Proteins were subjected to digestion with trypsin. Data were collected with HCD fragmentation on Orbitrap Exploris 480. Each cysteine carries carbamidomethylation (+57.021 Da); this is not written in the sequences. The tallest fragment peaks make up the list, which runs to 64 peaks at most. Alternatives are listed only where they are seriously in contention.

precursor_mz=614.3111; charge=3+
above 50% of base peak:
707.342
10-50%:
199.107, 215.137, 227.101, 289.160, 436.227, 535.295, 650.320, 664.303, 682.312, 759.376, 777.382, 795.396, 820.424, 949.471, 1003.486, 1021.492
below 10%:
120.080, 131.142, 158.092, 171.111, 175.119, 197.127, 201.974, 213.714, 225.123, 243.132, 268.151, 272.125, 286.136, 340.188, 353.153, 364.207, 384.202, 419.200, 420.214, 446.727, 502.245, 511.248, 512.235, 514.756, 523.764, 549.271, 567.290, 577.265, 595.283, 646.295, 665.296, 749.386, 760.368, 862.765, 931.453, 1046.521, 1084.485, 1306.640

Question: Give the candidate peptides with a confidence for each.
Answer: ELTNHSLPEIGDVFGGR, probability 0.99

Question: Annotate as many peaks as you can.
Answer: 120.080 -> immonium F | 158.092 -> y1-17 | 171.111 -> int(IG) | 175.119 -> y1 | 199.107 -> int(PE-28) | 215.137 -> a2 | 225.123 -> b2-18 | 227.101 -> int(PE) | 243.132 -> b2 | 268.151 -> y5(2+) | 272.125 -> int(GDV) | 286.136 -> int(IGD) | 289.160 -> y3 | 353.153 -> int(TNH) | 419.200 -> y4-17 | 436.227 -> y4 | 446.727 -> b8(2+) | 502.245 -> b9-18(2+) | 511.248 -> b9(2+) | 512.235 -> int(PEIGD) | 514.756 -> y10-18(2+) | 523.764 -> y10(2+) | 535.295 -> y5 | 577.265 -> b5-18 | 595.283 -> b5 | 650.320 -> y6 | 664.303 -> b6-18 | 682.312 -> b6 | 707.342 -> y7 | 777.382 -> b7-18 | 795.396 -> b7 | 820.424 -> y8 | 931.453 -> y9-18 | 949.471 -> y9 | 1003.486 -> b9-18 | 1021.492 -> b9 | 1046.521 -> y10

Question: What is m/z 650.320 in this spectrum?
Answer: m/z: 650.320 | Ion: y6 | Description: the last 6 residues (DVFGGR), charge 1+

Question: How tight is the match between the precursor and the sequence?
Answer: Error 0.0 ppm vs. calculated m/z 614.3111.

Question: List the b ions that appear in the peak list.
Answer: b2, b5, b6, b7, b8 and b9.